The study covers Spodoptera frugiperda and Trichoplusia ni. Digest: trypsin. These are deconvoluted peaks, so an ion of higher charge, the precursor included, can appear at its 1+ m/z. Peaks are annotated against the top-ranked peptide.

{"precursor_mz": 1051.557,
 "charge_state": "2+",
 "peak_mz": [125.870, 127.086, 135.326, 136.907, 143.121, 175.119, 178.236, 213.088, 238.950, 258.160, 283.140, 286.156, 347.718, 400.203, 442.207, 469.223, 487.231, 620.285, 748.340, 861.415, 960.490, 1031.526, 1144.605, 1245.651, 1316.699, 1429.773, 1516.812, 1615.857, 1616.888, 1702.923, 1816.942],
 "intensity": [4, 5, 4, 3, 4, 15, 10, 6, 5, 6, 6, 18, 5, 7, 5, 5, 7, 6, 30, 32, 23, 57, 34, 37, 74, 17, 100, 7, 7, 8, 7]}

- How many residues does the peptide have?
  20 residues long.

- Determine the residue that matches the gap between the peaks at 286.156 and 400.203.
  Difference 114.047, in line with asparagine (N) (residue mass 114.043).

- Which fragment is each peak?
    175.119 y1
  620.285 y5
  748.340 y7
  861.415 y8
  960.490 y9
  1031.526 y10
  1144.605 y11
  1245.651 y12
  1316.699 y13
  1429.773 y14
  1516.812 y15
  1615.857 y16
  1702.923 y17
  1816.942 y18
  286.156 b2
  400.203 b3
  487.231 b4
  469.223 b4-H2O
  258.160 a2

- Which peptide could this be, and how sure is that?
  VWNSVSLATLAVIGAGQMER (confidence 99%)

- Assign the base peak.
  The ion observed at m/z 1516.812 is y15. It represents the last 15 residues (SLATLAVIGAGQMER), charge 1+.

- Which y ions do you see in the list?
  y1, y5, y7, y8, y9, y10, y11, y12, y13, y14, y15, y16, y17 and y18.

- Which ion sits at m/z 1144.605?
  You are looking at y11 at m/z 1144.605, which corresponds to the last 11 residues (LAVIGAGQMER), charge 1+.

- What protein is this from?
  Echinoderm microtubule-associated protein-like 2 isoform X1 (LOC113495774, A0A7E5VQQ3, Trichoplusia ni), residues 368 to 387.